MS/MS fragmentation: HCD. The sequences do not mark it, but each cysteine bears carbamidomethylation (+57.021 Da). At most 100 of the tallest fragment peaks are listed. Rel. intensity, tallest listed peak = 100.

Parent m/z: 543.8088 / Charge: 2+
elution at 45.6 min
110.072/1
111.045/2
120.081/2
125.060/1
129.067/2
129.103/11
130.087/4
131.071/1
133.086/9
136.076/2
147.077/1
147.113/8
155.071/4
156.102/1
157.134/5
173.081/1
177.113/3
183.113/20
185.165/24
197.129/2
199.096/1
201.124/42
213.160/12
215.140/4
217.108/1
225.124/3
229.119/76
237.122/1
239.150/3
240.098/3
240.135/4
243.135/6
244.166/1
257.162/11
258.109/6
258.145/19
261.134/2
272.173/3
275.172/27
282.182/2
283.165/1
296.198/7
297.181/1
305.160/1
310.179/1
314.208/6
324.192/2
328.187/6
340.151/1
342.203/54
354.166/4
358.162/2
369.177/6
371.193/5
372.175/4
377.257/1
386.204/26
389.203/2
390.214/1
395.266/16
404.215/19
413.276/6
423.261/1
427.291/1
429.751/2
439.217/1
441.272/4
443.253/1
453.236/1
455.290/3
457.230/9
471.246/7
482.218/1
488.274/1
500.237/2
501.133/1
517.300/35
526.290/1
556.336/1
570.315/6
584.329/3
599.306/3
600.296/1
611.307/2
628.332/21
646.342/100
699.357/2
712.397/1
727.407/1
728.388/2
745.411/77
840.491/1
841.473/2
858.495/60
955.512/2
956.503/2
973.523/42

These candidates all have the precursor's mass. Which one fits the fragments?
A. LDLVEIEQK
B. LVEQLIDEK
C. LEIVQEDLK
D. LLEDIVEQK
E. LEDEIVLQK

Result: A, LDLVEIEQK. Series b and y, matched ions: 13 for A, 5 for B, 5 for C, 6 for D and 8 for E.

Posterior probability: 99%
Assigned peaks:
147.113	y1
275.172	y2
404.215	y3
517.300	y4
646.342	y5
745.411	y6
858.495	y7
429.751	y7 2+
973.523	y8
229.119	b2
342.203	b3
441.272	b4
570.315	b5
129.103	y1-H2O
130.087	y1-NH3
257.162	y2-H2O
258.145	y2-NH3
386.204	y3-H2O
628.332	y5-H2O
727.407	y6-H2O
728.388	y6-NH3
840.491	y7-H2O
841.473	y7-NH3
955.512	y8-H2O
956.503	y8-NH3
324.192	b3-H2O
423.261	b4-H2O
201.124	a2
314.208	a3
413.276	a4
185.165	LV-CO internal
213.160	LV internal
215.140	EI-CO internal
225.124	EI-H2O internal
240.098	EQ-H2O internal
243.135	EI internal
258.109	EQ internal
328.187	DLV internal
354.166	EIE-H2O internal
371.193	IEQ internal
372.175	EIE internal
455.290	LVEI internal
457.230	DLVE internal
471.246	VEIE internal
500.237	EIEQ internal